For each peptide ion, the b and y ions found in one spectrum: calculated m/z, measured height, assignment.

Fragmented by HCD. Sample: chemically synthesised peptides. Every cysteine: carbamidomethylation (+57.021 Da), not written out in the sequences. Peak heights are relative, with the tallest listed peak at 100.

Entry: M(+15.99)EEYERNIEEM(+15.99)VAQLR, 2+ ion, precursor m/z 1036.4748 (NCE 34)
175.119 | 100 <y_1>
277.085 | 19 <b_2>
288.203 | 21 <y_2>
406.128 | 32 <b_3>
416.262 | 11 <y_3>
487.299 | 34 <y_4>
586.367 | 22 <y_5>
670.277 | 12 <b_10(2+)>
687.862 | 17 <y_11(2+)>
733.403 | 19 <y_6>
862.445 | 13 <y_7>
898.436 | 26 <y_14(2+)>
962.957 | 10 <y_15(2+)>
991.488 | 63 <y_8>
1210.505 | 12 <b_9>
1218.615 | 17 <y_10>
1339.547 | 13 <b_10>
1656.688 | 13 <b_13>

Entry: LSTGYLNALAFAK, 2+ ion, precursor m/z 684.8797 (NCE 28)
147.113 | 16 <y_1>
201.123 | 49 <b_2>
218.150 | 28 <y_2>
302.171 | 2 <b_3>
359.193 | 9 <b_4>
365.218 | 37 <y_3>
424.255 | 3 <y_8(2+)>
436.255 | 45 <y_4>
505.787 | 14 <y_9(2+)>
522.256 | 18 <b_5>
534.298 | 4 <y_10(2+)>
549.340 | 28 <y_5>
584.822 | 53 <y_11(2+)>
620.377 | 31 <y_6>
628.338 | 12 <y_12(2+)>
635.340 | 4 <b_6>
734.420 | 90 <y_7>
749.383 | 1 <b_7>
820.420 | 4 <b_8>
847.504 | 100 <y_8>
933.504 | 2 <b_9>
1004.541 | 2 <b_10>
1010.567 | 35 <y_9>
1067.588 | 62 <y_10>
1151.609 | 2 <b_11>
1168.636 | 45 <y_11>
1222.647 | 1 <b_12>
1255.668 | 25 <y_12>

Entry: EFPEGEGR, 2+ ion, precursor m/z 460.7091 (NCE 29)
175.119 | 1 <y_1>
232.140 | 7 <y_2>
277.118 | 4 <b_2>
322.654 | 100 <y_6(2+)>
361.183 | 2 <y_3>
396.188 | 2 <y_7(2+)>
418.204 | 24 <y_4>
547.247 | 21 <y_5>
644.300 | 53 <y_6>

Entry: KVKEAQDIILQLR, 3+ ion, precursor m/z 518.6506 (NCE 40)
175.119 | 23 <y_1>
228.171 | 7 <b_2>
243.158 | 1 <b_4(2+)>
265.176 | 1 <y_4(2+)>
278.676 | 2 <b_5(2+)>
288.203 | 12 <y_2>
321.719 | 1 <y_5(2+)>
342.706 | 1 <b_6(2+)>
356.266 | 3 <b_3>
400.219 | 20 <b_7(2+)>
416.262 | 33 <y_3>
456.761 | 3 <b_8(2+)>
485.308 | 3 <b_4>
529.346 | 100 <y_4>
556.345 | 4 <b_5>
642.430 | 82 <y_5>
663.891 | 1 <y_11(2+)>
684.404 | 5 <b_6>
755.514 | 12 <y_6>
799.431 | 20 <b_7>
870.541 | 12 <y_7>
912.515 | 8 <b_8>
998.599 | 1 <y_8>
1025.599 | 1 <b_9>
1069.636 | 2 <y_9>
1198.679 | 2 <y_10>

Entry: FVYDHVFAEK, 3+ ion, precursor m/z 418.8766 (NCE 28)
147.113 | 25 <y_1>
247.144 | 14 <b_2>
276.155 | 9 <y_2>
331.650 | 2 <b_5(2+)>
347.193 | 12 <y_3>
365.698 | 46 <y_6(2+)>
423.211 | 29 <y_7(2+)>
494.261 | 37 <y_4>
504.743 | 100 <y_8(2+)>
554.277 | 36 <y_9(2+)>
593.329 | 30 <y_5>
662.293 | 10 <b_5>
730.388 | 23 <y_6>
761.362 | 5 <b_6>
845.415 | 30 <y_7>
979.467 | 2 <b_8>
1008.479 | 9 <y_8>

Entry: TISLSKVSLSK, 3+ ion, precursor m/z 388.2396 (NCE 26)
147.113 | 11 <y_1>
215.139 | 14 <b_2>
234.145 | 12 <y_2>
302.171 | 1 <b_3>
331.216 | 2 <y_6(2+)>
347.229 | 4 <y_3>
374.732 | 21 <y_7(2+)>
431.274 | 11 <y_8(2+)>
434.261 | 15 <y_4>
474.790 | 100 <y_9(2+)>
531.332 | 7 <y_10(2+)>
533.329 | 20 <y_5>
661.424 | 10 <y_6>
748.456 | 56 <y_7>
861.540 | 3 <y_8>
948.572 | 2 <y_9>

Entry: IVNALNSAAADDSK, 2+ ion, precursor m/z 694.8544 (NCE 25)
147.113 | 22 <y_1>
213.160 | 53 <b_2>
327.203 | 36 <b_3>
398.240 | 52 <b_4>
496.238 | 15 <y_10(2+)>
588.778 | 28 <y_12(2+)>
606.273 | 39 <y_6>
677.310 | 84 <y_7>
764.342 | 34 <y_8>
878.385 | 100 <y_9>
991.469 | 60 <y_10>
1062.506 | 21 <y_11>
1176.549 | 76 <y_12>

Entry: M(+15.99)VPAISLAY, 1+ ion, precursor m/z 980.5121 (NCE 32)
182.081 | 16 <y_1>
247.111 | 100 <b_2>
253.118 | 16 <y_2>
344.164 | 22 <b_3>
415.201 | 86 <b_4>
528.285 | 49 <b_5>
615.317 | 30 <b_6>
728.401 | 18 <b_7>
734.408 | 70 <y_7>
799.438 | 25 <b_8>

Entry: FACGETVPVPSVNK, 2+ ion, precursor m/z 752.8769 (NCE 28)
147.113 | 3 <y_1>
219.113 | 7 <b_2>
261.156 | 9 <y_2>
360.224 | 3 <y_3>
370.719 | 1 <y_7(2+)>
379.143 | 13 <b_3>
436.165 | 2 <b_4>
447.256 | 3 <y_4>
544.309 | 84 <y_5>
565.208 | 7 <b_5>
643.377 | 3 <y_6>
643.824 | 4 <y_12(2+)>
666.255 | 4 <b_6>
740.430 | 100 <y_7>
765.324 | 6 <b_7>
839.499 | 14 <y_8>
862.376 | 2 <b_8>
940.546 | 19 <y_9>
961.445 | 3 <b_9>
1069.589 | 5 <y_10>
1126.610 | 17 <y_11>
1286.641 | 5 <y_12>

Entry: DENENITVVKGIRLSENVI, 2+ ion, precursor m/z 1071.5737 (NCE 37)
245.077 | 61 <b_2>
359.120 | 46 <b_3>
488.162 | 43 <b_4>
602.205 | 28 <b_5>
715.289 | 20 <b_6>
830.473 | 21 <y_7>
1000.579 | 100 <y_9>
1128.674 | 87 <y_10>
1227.742 | 83 <y_11>
1326.810 | 36 <y_12>
1427.858 | 56 <y_13>

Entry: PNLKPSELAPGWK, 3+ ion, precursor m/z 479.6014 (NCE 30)
147.113 | 27 <y_1>
212.103 | 23 <b_2>
244.137 | 26 <y_4(2+)>
279.655 | 8 <y_5(2+)>
325.187 | 16 <b_3>
333.192 | 10 <y_2>
383.708 | 7 <b_7(2+)>
390.214 | 13 <y_3>
440.250 | 15 <b_8(2+)>
487.266 | 100 <y_4>
492.761 | 17 <y_9(2+)>
556.809 | 15 <y_10(2+)>
558.303 | 29 <y_5>
670.372 | 33 <y_12(2+)>
671.388 | 17 <y_6>
766.409 | 15 <b_7>
887.462 | 8 <y_8>
950.531 | 10 <b_9>
984.515 | 42 <y_9>

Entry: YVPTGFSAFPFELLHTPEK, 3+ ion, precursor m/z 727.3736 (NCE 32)
147.113 | 15 <y_1>
263.139 | 29 <b_2>
373.208 | 47 <y_3>
419.245 | 6 <y_7(2+)>
474.256 | 28 <y_4>
605.827 | 45 <y_10(2+)>
611.315 | 27 <y_5>
679.361 | 20 <y_11(2+)>
714.880 | 5 <y_12(2+)>
724.399 | 21 <y_6>
758.396 | 12 <y_13(2+)>
837.483 | 17 <y_7>
860.441 | 18 <y_15(2+)>
910.965 | 19 <y_16(2+)>
959.491 | 23 <y_17(2+)>
966.525 | 17 <y_8>
1113.594 | 14 <y_9>
1210.647 | 100 <y_10>
1357.715 | 19 <y_11>
1428.752 | 9 <y_12>
1515.784 | 8 <y_13>